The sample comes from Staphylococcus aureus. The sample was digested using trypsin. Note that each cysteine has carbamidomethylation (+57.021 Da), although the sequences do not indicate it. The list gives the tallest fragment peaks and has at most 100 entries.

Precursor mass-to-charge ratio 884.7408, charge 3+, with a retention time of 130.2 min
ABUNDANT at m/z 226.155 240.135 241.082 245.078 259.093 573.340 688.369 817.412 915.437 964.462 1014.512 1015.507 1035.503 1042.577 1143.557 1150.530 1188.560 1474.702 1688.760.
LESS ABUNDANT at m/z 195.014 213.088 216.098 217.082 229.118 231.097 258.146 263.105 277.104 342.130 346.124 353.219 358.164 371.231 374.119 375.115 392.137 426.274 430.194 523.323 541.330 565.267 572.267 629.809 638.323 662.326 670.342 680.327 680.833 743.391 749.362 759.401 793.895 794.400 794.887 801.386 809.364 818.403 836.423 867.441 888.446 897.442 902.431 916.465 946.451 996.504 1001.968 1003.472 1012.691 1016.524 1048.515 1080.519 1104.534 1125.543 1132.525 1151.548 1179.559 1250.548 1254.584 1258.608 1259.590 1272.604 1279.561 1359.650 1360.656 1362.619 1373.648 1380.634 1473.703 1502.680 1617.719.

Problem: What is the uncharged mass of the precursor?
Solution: Neutral mass: 2651.201 Da; formula: (m/z − 1.00728) × 3.

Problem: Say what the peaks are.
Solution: 277.10 y2; 392.14 y3; 964.46 y8; 1035.50 y9; 1150.53 y10; 1279.56 y11; 1380.63 y12; 258.15 b2; 371.23 b3; 541.33 b5; 743.39 b7; 915.44 b9; 1014.51 b10; 1143.56 b11; 1272.60 b12; 1373.65 b13; 1502.68 b14; 1617.72 b15; 809.36 b15^2; 1688.76 b16; 1188.56 b22^2; 259.09 y2-18; 374.12 y3-18; 946.45 y8-18; 1132.53 y10-18; 1362.62 y12-18; 240.14 b2-18; 353.22 b3-18; 523.32 b5-18; 897.44 b9-18; 996.50 b10-18; 1125.54 b11-18; 1254.58 b12-18; 1048.52 b20-18^2; 1179.56 b22-18^2; 1474.70 a14; 213.09 internal ET-18; 217.08 internal ED-28; 226.16 internal PK; 229.12 internal VE; 231.10 internal ET; 245.08 internal ED; 263.11 internal FD; 346.12 internal TED; 358.16 internal VEE; 375.12 internal SDGD; 426.27 internal PKSL; 573.34 internal PKSLF; 688.37 internal PKSLFD; 1015.51 b10 13C

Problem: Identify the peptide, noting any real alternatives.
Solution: EKLGISDGDVEETEDAPKSLFDEE
Estimated confidence: 99%
Lower-ranked matches: none found

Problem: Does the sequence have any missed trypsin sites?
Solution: Missed sites: 2, after K2 and K18.

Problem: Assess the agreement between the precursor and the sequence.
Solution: m/z calculated: 884.7397. Resulting error: +1.2 ppm.

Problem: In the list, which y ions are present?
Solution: y2, y3, y8, y9, y10, y11 and y12.